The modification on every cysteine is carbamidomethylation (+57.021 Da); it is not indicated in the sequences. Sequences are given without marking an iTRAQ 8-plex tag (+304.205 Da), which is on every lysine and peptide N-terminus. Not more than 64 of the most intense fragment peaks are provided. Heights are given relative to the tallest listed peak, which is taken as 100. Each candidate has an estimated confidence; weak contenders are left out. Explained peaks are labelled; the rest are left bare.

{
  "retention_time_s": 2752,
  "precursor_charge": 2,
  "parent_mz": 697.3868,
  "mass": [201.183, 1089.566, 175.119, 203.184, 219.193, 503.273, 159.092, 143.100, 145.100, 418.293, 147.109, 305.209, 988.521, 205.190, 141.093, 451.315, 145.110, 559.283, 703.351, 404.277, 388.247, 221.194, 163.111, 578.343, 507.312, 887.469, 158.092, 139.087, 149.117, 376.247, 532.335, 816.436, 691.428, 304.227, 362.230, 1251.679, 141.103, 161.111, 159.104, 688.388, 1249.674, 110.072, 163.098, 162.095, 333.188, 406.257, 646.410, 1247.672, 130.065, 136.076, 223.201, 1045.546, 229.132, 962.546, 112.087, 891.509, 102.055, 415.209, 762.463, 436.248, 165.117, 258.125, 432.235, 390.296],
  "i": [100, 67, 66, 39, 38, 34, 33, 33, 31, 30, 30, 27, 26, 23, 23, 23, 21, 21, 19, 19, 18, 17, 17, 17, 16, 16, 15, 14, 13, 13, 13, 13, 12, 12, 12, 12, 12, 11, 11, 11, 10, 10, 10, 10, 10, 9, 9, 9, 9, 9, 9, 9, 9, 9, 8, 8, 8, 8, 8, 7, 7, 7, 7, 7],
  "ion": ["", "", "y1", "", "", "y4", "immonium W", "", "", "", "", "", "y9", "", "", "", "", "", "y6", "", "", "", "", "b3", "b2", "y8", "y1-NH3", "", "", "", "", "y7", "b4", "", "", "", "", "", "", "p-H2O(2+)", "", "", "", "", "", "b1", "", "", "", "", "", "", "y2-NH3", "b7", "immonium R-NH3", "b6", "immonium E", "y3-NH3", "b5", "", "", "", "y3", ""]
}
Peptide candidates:
1. TTAIAEAWAR (prob. 99%)
Chemical formula: C55[13C]7H100N17[15N]O18
Calculated mass: 1392.7668 Da
Mass error: -5.6 ppm
Share of listed intensity explained: 30%
Backbone bonds with an ion: 8 of 9
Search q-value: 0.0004

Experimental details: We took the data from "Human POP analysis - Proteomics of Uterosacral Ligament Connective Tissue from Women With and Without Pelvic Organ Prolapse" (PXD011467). Species: Homo sapiens. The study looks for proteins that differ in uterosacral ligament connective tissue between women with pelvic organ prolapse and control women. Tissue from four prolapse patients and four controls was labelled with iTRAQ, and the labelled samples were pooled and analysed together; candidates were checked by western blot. Sample details: material: uterosacral ligament connective tissue. Digestion was done with trypsin. The peptides were measured on Q Exactive.